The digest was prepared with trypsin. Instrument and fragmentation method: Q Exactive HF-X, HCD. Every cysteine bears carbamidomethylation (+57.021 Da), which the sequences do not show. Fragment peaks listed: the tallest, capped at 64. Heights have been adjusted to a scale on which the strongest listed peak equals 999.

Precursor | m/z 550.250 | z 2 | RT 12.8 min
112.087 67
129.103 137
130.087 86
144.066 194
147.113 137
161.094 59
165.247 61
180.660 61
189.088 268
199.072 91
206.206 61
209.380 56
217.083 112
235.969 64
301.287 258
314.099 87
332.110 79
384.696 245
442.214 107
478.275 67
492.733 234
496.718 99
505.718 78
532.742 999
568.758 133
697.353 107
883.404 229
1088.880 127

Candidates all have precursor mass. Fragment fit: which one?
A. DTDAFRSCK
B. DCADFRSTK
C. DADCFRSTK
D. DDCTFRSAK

Option A, DTDAFRSCK. b and y ions matched to peaks: 8 for A, 2 for B, 2 for C and 2 for D.

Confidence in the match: secure
Marked peaks: 112.087 imm. R-NH3; 129.103 y1-H2O; 130.087 y1-NH3; 147.113 y1; 189.088 a2; 199.072 b2-H2O; 217.083 b2; 314.099 b3-H2O; 332.110 b3; 384.696 y6++; 442.214 y7++; 492.733 y8++; 697.353 y5; 883.404 y7